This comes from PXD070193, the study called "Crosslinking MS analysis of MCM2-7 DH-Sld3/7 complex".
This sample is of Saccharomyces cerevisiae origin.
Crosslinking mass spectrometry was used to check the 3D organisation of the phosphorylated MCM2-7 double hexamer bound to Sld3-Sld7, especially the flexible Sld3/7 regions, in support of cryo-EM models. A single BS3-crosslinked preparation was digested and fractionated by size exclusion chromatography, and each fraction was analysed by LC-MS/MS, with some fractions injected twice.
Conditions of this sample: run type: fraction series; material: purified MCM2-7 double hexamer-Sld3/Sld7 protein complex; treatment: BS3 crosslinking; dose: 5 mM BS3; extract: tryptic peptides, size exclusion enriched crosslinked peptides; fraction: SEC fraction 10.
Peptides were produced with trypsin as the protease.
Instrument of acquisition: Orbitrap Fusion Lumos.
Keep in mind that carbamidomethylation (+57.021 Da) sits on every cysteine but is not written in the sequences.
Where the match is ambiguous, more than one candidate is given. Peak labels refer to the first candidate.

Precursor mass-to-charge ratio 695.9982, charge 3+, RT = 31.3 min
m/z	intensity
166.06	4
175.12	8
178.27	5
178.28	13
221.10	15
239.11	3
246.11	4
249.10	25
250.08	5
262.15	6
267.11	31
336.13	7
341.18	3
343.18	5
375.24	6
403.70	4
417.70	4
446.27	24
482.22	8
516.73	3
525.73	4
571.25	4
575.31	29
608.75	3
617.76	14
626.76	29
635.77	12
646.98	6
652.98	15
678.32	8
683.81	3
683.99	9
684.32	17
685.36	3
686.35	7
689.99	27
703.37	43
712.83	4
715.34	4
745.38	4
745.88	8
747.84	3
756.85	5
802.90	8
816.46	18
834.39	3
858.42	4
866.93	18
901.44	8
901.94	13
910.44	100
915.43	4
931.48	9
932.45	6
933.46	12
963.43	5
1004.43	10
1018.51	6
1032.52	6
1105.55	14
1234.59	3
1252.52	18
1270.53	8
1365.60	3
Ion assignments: y1+ at 175.12 | y2+ at 262.15 | y3+ at 375.24 | y4+ at 446.27 | y5+ at 575.31 | y6+ at 703.37 | y7+ at 816.46 | y8+ at 931.48 | y9+ at 1018.51 | y10+ at 1105.55 | y11+ at 1234.59 | y13++ at 745.38 | y14++ at 802.90 | y15++ at 866.93 | y16++ at 910.44 | y17+++ at 652.98 | b2+ at 267.11 | b11+ at 1270.53 | b11++ at 635.77 | y6-H2O+ at 685.36 | y6-NH3+ at 686.35 | y6-H2O++ at 343.18 | y15-NH3++ at 858.42 | y16-H2O++ at 901.44 | y16-NH3++ at 901.94 | b2-H2O+ at 249.10 | b3-H2O+ at 336.13 | b7-H2O+ at 834.39 | b7-H2O++ at 417.70 | b8-H2O+ at 963.43 | b8-H2O++ at 482.22 | b9-H2O++ at 525.73 | b11-H2O+ at 1252.52 | b11-H2O++ at 626.76 | b12-H2O+ at 1365.60 | a2+ at 239.11 | prec-H2O+++ at 689.99 | y13++ isotope at 745.88
ID: EHSQDRVESSDIQEALSR [0.99]
Modified residues: none
Explained intensity: 76%
Bond coverage: 16 of 17
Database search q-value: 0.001
From protein: DNA replication licensing factor MCM4 (MCM4, P30665)
Protein positions: 892-909
Measured neutral mass: 2084.973 Da
Peptide ends: one end was not made by the enzyme